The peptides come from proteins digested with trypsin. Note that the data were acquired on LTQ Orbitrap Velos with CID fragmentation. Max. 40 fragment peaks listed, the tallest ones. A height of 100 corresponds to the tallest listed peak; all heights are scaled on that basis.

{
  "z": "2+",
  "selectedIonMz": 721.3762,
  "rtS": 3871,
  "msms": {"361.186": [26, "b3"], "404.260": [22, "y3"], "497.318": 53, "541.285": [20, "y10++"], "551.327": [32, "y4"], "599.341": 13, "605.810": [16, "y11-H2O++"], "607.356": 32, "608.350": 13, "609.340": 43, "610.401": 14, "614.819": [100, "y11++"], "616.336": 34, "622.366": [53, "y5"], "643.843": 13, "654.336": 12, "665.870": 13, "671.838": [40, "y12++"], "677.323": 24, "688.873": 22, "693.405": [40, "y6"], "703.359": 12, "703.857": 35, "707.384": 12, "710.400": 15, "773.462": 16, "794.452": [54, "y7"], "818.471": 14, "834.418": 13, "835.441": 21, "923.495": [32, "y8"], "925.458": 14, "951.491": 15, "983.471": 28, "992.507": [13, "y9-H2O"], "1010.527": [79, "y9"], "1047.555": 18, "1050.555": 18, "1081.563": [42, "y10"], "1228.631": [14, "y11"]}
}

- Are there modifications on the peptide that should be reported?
  Nope.

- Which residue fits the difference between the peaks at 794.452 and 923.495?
  The gap is 129.043, which matches glutamate (E), residue mass 129.043.

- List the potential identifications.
    VNFASETAAFTKR (prob. 99%)

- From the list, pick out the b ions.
  b3.

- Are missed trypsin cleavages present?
  n = 1; after K12.

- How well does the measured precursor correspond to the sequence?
  The m/z calculates to 721.3753, so the error is +1.2 ppm.

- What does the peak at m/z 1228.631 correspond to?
  Assignment for m/z 1228.631: y11, i.e. the last 11 residues (FASETAAFTKR), charge 1+.